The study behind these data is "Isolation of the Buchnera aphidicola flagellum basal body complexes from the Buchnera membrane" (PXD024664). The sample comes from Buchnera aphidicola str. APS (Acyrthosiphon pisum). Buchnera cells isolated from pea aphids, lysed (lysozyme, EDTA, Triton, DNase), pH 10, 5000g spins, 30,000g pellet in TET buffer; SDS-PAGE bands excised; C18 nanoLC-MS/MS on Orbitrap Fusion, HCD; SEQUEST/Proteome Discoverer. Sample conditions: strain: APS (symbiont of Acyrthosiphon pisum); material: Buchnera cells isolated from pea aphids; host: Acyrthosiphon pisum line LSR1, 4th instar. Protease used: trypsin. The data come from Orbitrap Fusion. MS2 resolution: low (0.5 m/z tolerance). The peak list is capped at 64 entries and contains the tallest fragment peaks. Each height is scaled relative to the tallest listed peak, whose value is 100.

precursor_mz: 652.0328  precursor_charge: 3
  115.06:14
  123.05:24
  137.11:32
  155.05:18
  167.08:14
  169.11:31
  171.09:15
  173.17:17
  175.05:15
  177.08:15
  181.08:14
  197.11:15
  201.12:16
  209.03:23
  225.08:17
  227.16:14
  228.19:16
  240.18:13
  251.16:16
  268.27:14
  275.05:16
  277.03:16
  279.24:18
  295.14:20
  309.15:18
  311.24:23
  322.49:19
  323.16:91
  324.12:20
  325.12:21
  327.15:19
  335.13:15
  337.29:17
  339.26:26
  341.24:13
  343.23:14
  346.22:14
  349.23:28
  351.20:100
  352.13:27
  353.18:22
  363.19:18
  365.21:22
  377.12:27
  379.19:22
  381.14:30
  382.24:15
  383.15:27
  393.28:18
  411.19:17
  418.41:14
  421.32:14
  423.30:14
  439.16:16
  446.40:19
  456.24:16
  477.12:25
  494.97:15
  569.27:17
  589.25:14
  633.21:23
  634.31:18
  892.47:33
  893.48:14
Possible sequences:
  INIDIIPGILPVC[+57.0215]NFQK (confidence 0.90)
PTMs: carbamidomethylation on C13 | Elemental formula: C90H148N22O24S | Calculated mass: 1953.0758 Da | Precursor mass error: +0.4 ppm | Intensity explained: 16% | Bond coverage: 6 of 16 | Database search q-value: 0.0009 | Protein match: 5,10-methylenetetrahydrofolate reductase (metF, P57154) | Stretches of unproven order: I1-N2, I6-L10, P11-F15, Q16-K17
Assignments:
  115.06:14 n/a
  123.05:24 n/a
  137.11:32 n/a
  155.05:18 n/a
  167.08:14 n/a
  169.11:31 n/a
  171.09:15 n/a
  173.17:17 n/a
  175.05:15 n/a
  177.08:15 n/a
  181.08:14 n/a
  197.11:15 n/a
  201.12:16 n/a
  209.03:23 n/a
  225.08:17 n/a
  227.16:14 n/a
  228.19:16 b2
  240.18:13 n/a
  251.16:16 n/a
  268.27:14 n/a
  275.05:16 y2
  277.03:16 n/a
  279.24:18 n/a
  295.14:20 n/a
  309.15:18 n/a
  311.24:23 n/a
  322.49:19 n/a
  323.16:91 b3-H2O
  324.12:20 n/a
  325.12:21 n/a
  327.15:19 n/a
  335.13:15 n/a
  337.29:17 n/a
  339.26:26 n/a
  341.24:13 b3
  343.23:14 n/a
  346.22:14 n/a
  349.23:28 n/a
  351.20:100 n/a
  352.13:27 n/a
  353.18:22 n/a
  363.19:18 n/a
  365.21:22 n/a
  377.12:27 n/a
  379.19:22 n/a
  381.14:30 n/a
  382.24:15 n/a
  383.15:27 n/a
  393.28:18 n/a
  411.19:17 n/a
  418.41:14 n/a
  421.32:14 n/a
  423.30:14 n/a
  439.16:16 n/a
  446.40:19 n/a
  456.24:16 b4
  477.12:25 n/a
  494.97:15 n/a
  569.27:17 b5
  589.25:14 n/a
  633.21:23 n/a
  634.31:18 n/a
  892.47:33 y7
  893.48:14 y7 M+1